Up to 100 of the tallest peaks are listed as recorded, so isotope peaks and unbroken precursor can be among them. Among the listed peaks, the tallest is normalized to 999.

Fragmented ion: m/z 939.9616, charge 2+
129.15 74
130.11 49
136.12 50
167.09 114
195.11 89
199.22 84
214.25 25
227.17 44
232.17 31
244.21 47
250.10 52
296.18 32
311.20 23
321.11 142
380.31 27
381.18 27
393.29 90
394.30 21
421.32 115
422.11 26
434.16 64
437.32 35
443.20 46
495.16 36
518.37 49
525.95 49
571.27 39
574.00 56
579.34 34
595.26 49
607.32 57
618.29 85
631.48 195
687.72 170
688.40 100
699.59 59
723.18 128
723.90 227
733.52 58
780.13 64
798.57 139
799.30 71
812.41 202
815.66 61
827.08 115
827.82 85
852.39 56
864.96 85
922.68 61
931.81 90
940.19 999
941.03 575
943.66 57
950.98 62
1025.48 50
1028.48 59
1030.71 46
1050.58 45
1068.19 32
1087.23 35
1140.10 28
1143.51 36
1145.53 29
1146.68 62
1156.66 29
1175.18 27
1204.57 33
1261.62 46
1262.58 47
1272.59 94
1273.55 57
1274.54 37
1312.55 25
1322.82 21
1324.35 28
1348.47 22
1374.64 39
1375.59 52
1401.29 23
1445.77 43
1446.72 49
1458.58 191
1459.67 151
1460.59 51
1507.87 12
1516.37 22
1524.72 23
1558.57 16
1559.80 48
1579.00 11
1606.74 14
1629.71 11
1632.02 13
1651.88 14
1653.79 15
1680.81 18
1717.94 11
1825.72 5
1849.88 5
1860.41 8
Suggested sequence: LLGHWEDSAHDLAIACK 0.99
Modifications: none
Molecular formula: C83H127N23O25S
Precursor error: -0.4 ppm
Matched intensity: 31%
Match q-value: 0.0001
Measured neutral mass: 1877.909 Da
Stretches of unproven order: S8-D11, C16-K17
Peak identities: 250.10 (y2 +CK), 321.11 (y3 +A), 434.16 (y4 +I), 618.29 (y6 +LA), 1028.48 (y10), 1143.51 (y11 +D), 1272.59 (y12 +E), 1458.58 (y13 +W), 798.57 (y14++ +H), 827.08 (y15++ +G), 227.17 (b2 +LL), 421.32 (b4 +GH), 607.32 (b5 +W), 1261.62 (b11), 631.48 (b11++), 1374.64 (b12 +L), 687.72 (b12++), 1445.77 (b13 +A), 1558.57 (b14 +I), 1629.71 (b15 +A), 852.39 (y8-H2O), 199.22 (a2), 579.34 (a5), 931.81 (precursor-NH3++), 1273.55 (y12 isotope), 1459.67 (y13 isotope)

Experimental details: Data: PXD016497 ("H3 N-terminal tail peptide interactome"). The sample is from Xenopus laevis. Conditions of this sample: material: egg extract; extract: biotinylated H3.3 N-terminal tail peptide pull-down, streptavidin beads. The peptides result from digestion with trypsin. Precursors were fragmented using HCD; instrument: Orbitrap Fusion. Fragment m/z values are accurate only to about 0.5.